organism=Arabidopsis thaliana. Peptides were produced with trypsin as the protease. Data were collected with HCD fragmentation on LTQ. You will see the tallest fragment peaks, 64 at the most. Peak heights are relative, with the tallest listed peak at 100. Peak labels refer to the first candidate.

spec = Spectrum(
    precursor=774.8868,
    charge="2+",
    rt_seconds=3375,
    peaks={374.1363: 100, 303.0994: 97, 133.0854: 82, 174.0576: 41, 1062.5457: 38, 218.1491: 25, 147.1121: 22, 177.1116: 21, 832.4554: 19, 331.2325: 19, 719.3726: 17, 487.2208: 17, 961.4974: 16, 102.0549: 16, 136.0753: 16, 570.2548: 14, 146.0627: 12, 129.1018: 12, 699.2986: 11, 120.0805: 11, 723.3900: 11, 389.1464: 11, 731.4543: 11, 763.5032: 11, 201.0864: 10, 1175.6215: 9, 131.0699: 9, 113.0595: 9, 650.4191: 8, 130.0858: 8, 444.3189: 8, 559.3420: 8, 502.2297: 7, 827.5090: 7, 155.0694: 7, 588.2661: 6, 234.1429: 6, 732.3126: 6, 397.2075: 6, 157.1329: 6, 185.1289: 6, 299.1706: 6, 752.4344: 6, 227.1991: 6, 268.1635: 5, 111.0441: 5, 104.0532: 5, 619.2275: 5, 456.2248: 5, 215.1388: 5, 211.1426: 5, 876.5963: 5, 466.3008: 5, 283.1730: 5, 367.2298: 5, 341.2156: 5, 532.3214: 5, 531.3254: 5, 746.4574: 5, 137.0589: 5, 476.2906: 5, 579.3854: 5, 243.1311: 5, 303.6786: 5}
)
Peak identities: y1 +K 147.1121 | y2 +A 218.1491 | y3 +I 331.2325 | y4 +I 444.3189 | y5 +D 559.3420 | y6 +C[+57.0215] 719.3726 | y7 +L 832.4554 | y8 +E 961.4974 | y9 +T 1062.5457 | y10 +L 1175.6215 | b1 +[+42.0106]-M 174.0576 | b2 +E 303.0994 | b3 +A 374.1363 | b4 +L 487.2208 | b5 +T 588.2661 | y1-H2O 129.1018 | y1-NH3 130.0858 | b5-H2O 570.2548 | b6-H2O 699.2986 | a1 146.0627 | AL-CO internal 157.1329 | AL internal 185.1289 | EA internal 201.0864 | LT internal 215.1388 | EL internal 243.1311 | LC[+57.0215]D internal 389.1464 | LC[+57.0215]DI internal 502.2297 | E immonium 102.0549 | M immonium 104.0532
Sequence: [+42.0106]-MEALTELC[+57.0215]DIIAK
Assignment confidence: firm
Other possibilities: none
Mods: acetylation on the N-terminus and carbamidomethylation on C8; Precursor error: +1.0 ppm; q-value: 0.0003; Measured neutral mass: 1547.759 Da; Residues whose order the peaks leave open: none